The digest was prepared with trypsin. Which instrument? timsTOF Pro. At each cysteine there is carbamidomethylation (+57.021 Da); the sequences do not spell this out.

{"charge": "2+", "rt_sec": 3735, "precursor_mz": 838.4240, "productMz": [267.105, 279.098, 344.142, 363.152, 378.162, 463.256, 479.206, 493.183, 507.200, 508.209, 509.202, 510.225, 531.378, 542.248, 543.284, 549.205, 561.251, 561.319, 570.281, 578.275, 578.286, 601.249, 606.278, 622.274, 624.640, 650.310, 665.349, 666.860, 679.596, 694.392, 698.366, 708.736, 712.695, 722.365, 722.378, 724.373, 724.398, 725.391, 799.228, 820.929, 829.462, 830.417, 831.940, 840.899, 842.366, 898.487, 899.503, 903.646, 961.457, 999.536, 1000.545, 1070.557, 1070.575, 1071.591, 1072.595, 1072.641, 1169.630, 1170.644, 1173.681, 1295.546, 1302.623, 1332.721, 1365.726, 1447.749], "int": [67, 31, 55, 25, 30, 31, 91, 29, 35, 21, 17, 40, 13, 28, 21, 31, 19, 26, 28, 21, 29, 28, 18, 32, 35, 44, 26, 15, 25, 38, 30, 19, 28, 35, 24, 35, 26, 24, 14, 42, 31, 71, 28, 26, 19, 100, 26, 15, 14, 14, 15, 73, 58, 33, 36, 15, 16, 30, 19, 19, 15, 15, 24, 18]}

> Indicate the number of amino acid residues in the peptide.
Residues: 15.

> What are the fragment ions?
561.319 y5+, 698.366 y6+, 898.487 y8+, 999.536 y9+, 1070.575 y10+, 1169.630 y11+, 1332.721 y12+, 666.860 y12++, 1447.749 y13+, 724.373 y13++, 344.142 b3+, 507.200 b4+, 606.278 b5+, 961.457 b9-NH3+, 578.275 a5+, 378.162 internal DYV, 1000.545 y9+ 13C

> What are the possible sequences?
N(deam)LDYVATSIHEAITK 95%